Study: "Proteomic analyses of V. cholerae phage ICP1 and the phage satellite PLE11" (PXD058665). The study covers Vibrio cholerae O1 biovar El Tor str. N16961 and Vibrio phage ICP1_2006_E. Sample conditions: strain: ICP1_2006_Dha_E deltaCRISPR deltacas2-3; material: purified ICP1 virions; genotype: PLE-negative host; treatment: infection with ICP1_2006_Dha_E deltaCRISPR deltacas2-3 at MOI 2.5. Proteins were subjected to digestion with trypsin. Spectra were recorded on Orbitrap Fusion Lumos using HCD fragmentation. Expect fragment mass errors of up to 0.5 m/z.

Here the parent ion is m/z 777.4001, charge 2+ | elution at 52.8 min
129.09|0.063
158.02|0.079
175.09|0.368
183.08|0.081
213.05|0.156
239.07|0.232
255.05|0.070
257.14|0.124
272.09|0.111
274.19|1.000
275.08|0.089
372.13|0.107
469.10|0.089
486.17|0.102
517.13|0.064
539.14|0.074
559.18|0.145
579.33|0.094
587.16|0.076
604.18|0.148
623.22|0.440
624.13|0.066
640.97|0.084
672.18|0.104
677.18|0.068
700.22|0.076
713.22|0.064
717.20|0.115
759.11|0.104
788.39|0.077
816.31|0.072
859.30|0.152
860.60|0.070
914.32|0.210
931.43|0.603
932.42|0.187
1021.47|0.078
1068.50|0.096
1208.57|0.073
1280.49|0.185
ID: RDFNAIVDHPDVR, 0.99
Chemical formula: C67H104N22O21; Mass error: +7.1 ppm; Intensity explained: 74%; Source protein: Putative major head protein (ORF122, F1D1E5); Location: 211-223; Measured neutral mass: 1552.786 Da; Termini: one end was not made by the enzyme
Peak identities:
175.09  y1+ +R
274.19  y2+ +V
486.17  y4+ +PD
623.22  y5+ +H
1021.47  y9+
272.09  b2+ +RD
604.18  b5+ +FNA
717.20  b6+ +I
816.31  b7+ +V
931.43  b8+ +D
1068.50  b9+ +H
1280.49  b11+ +PD
640.97  b11++
158.02  y1-NH3+
257.14  y2-NH3+
372.13  y3-NH3+
469.10  y4-NH3+
559.18  y10-H2O++
255.05  b2-NH3+
587.16  b5-NH3+
700.22  b6-NH3+
914.32  b8-NH3+
129.09  a1+
788.39  a7+
624.13  y5+ M+1